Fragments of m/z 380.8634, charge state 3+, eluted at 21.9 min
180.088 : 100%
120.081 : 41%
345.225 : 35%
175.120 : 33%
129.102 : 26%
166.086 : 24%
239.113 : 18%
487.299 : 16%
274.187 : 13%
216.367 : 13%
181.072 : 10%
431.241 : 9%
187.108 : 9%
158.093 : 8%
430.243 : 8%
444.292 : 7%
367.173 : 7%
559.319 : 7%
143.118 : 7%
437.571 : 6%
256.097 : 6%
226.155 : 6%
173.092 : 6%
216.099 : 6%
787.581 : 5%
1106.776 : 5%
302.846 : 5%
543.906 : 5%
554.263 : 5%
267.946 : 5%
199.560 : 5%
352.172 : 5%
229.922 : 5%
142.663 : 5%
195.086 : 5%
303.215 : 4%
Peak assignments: [(175.120, "y(1) +R"), (274.187, "y(2) +V"), (345.225, "y(3) +A"), (444.292, "y(4) +V"), (559.319, "y(5) +D"), (239.113, "b(2) +TH"), (367.173, "b(3) +Q"), (158.093, "y(1)-NH3"), (216.099, "int(SGA)")]
Top candidate: THQSGADVAVR, near certain, 99%
Modified residues: none | Monoisotopic mass: 1139.5683 Da | Intensity explained: 28% | Backbone bonds with an ion: 7 of 10 | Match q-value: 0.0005 | Measured neutral mass: 1139.568 Da | Stretches of unproven order: T1-H2, S4-A6

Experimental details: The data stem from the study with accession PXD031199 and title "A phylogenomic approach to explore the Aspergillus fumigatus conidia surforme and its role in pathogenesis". Experimental condition: material: conidial surface peptides (trypsin shaving); medium: potato dextrose agar. The digesting enzyme was trypsin. Data acquired on Q Exactive HF.